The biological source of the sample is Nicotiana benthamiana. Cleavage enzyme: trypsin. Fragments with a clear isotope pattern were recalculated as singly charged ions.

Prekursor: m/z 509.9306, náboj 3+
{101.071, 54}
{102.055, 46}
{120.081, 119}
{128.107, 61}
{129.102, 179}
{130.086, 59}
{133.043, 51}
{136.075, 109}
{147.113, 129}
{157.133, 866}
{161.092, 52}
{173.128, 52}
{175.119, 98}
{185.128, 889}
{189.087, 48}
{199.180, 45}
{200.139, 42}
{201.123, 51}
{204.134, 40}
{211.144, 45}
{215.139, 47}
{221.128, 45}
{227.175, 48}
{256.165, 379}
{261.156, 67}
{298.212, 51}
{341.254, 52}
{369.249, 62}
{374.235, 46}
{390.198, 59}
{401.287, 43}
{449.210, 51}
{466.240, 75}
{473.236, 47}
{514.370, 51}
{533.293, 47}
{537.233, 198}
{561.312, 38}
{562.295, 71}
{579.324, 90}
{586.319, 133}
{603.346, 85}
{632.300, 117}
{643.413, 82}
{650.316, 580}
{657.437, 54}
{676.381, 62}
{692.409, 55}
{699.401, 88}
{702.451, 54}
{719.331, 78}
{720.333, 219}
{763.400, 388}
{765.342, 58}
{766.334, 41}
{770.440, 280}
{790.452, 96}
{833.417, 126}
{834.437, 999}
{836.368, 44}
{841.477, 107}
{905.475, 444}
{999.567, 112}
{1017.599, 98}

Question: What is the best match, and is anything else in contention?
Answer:
1. QTHVILADEM[Oxidation]GLGK: very high

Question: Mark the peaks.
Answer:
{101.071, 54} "a1"
{102.055, 46} "E immonium"
{120.081, 119} "n/a"
{128.107, 61} "n/a"
{129.102, 179} "y1-18"
{130.086, 59} "y1-17"
{133.043, 51} "n/a"
{136.075, 109} "n/a"
{147.113, 129} "y1"
{157.133, 866} "n/a"
{161.092, 52} "n/a"
{173.128, 52} "n/a"
{175.119, 98} "n/a"
{185.128, 889} "n/a"
{189.087, 48} "n/a"
{199.180, 45} "n/a"
{200.139, 42} "n/a"
{201.123, 51} "n/a"
{204.134, 40} "y2"
{211.144, 45} "n/a"
{215.139, 47} "n/a"
{221.128, 45} "n/a"
{227.175, 48} "n/a"
{256.165, 379} "n/a"
{261.156, 67} "n/a"
{298.212, 51} "n/a"
{341.254, 52} "n/a"
{369.249, 62} "n/a"
{374.235, 46} "y4"
{390.198, 59} "n/a"
{401.287, 43} "n/a"
{449.210, 51} "b4-17"
{466.240, 75} "b4"
{473.236, 47} "n/a"
{514.370, 51} "n/a"
{533.293, 47} "n/a"
{537.233, 198} "n/a"
{561.312, 38} "b5-18"
{562.295, 71} "b5-17"
{579.324, 90} "b5"
{586.319, 133} "y6-64"
{603.346, 85} "n/a"
{632.300, 117} "y6-18"
{643.413, 82} "n/a"
{650.316, 580} "y6"
{657.437, 54} "n/a"
{676.381, 62} "n/a"
{692.409, 55} "b6"
{699.401, 88} "n/a"
{702.451, 54} "n/a"
{719.331, 78} "n/a"
{720.333, 219} "n/a"
{763.400, 388} "n/a"
{765.342, 58} "y7"
{766.334, 41} "n/a"
{770.440, 280} "n/a"
{790.452, 96} "n/a"
{833.417, 126} "n/a"
{834.437, 999} "n/a"
{836.368, 44} "n/a"
{841.477, 107} "n/a"
{905.475, 444} "n/a"
{999.567, 112} "n/a"
{1017.599, 98} "n/a"